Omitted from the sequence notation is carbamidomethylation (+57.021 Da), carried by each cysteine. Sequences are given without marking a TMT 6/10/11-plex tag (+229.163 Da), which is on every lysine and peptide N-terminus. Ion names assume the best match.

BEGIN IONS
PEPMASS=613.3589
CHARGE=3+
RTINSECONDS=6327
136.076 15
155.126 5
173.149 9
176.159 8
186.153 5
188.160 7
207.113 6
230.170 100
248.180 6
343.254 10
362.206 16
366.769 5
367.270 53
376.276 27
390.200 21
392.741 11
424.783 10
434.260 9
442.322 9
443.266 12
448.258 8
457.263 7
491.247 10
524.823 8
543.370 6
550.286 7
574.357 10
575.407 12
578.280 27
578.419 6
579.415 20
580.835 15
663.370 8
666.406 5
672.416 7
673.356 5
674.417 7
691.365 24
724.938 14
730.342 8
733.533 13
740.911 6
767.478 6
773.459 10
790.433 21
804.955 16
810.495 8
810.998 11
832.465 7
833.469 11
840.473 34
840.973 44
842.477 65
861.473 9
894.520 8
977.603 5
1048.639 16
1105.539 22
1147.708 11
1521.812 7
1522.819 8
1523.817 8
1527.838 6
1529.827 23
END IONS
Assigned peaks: intact tag (230.170), a1 (362.206), y2(2+) (367.270), y1 (376.276), b1 (390.200), y3(2+) (424.783), b2 (491.247), y5(2+) (524.823), a3 (550.286), y6(2+) (574.357), b3 (578.280), a4 (663.370), b4-H2O (673.356), y8(2+) (674.417), b4 (691.365), y9(2+) (724.938), y2 (733.533), b5 (790.433), a6 (833.469), b6 (861.473), y4 (977.603), y5 (1048.639), b8 (1105.539), y6 (1147.708)
Candidate: CTSIVAEDKK
Certainty: high, 99%
Modified residues: only the fixed ones; Calculated monoisotopic mass: 1837.0588 Da; Intensity explained: 49%; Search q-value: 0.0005; Protein's organism: Homo sapiens; Peptide ends: one end was not made by the enzyme; Order not fixed by the main ion series: none

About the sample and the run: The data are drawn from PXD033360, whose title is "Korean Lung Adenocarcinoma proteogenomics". The sample comes from Homo sapiens. Conditions of this sample: material: lung tissue; clinical group: never-smoker lung adenocarcinoma without EGFR or ALK alteration; extract: tryptic peptides, high-pH reversed-phase fraction, global proteome; fraction: 21. For digestion, trypsin was used. For these measurements the instrument was Q Exactive and fragmentation was done by HCD.